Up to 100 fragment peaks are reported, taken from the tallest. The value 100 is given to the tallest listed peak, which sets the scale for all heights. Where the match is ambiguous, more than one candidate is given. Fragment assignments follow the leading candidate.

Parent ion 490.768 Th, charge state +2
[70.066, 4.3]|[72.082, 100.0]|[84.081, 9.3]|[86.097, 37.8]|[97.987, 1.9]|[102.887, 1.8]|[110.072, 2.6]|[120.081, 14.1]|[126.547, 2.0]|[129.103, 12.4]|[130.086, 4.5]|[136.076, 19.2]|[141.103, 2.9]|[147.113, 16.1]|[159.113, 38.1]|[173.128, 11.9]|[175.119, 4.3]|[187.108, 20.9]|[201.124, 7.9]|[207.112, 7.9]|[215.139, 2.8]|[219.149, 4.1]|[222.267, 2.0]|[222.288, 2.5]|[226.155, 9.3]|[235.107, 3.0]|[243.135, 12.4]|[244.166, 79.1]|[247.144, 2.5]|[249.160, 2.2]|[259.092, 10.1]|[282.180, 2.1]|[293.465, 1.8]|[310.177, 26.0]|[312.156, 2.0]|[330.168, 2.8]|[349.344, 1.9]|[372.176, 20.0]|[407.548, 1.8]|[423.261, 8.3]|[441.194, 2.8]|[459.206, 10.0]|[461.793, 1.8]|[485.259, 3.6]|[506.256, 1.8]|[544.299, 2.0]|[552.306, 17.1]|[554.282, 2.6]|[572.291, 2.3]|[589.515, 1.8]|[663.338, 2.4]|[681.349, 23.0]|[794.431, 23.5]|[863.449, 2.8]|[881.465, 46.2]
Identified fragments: y1 = 147.113; y2 = 310.177; y3 = 423.261; y4 = 552.306; y5 = 681.349; y6 = 794.431; y7 = 881.465; b2 = 187.108; y1-H2O = 129.103; y1-NH3 = 130.086; y5-H2O = 663.338; y7-H2O = 863.449; b3-H2O = 282.180; a2 = 159.113; internal SL-CO = 173.128; internal SL = 201.124; internal LE-CO = 215.139; internal LE = 243.135; internal EE = 259.092; internal SLE-H2O = 312.156; internal SLE = 330.168; internal LEE = 372.176; internal LEEL = 485.259; immonium V = 72.082; immonium K-NH3 = 84.081; immonium L/I = 86.097; immonium Y = 136.076
Call: VSLEELYK
Posterior probability: 0.99
Chemical formula: C45H73N9O15
Share of listed intensity explained: 73%
Bond coverage: 7 of 7
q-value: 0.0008
From protein: Uncharacterized protein (BJF96_g1866, A0A2J8CY43)
Measured neutral mass: 979.521 Da
Residues the ladder does not order: none

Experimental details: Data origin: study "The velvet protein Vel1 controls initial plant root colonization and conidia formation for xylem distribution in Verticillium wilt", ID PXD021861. Biological source: Verticillium dahliae JR2. Sample details: strain: JR2; material: mycelium; medium: potato dextrose medium; time: 72 h growth; extract: GFP-Trap affinity pull-down. Proteins were digested with trypsin. Spectra were acquired on Q Exactive HF. Note that fragments of known charge are reported as if singly charged.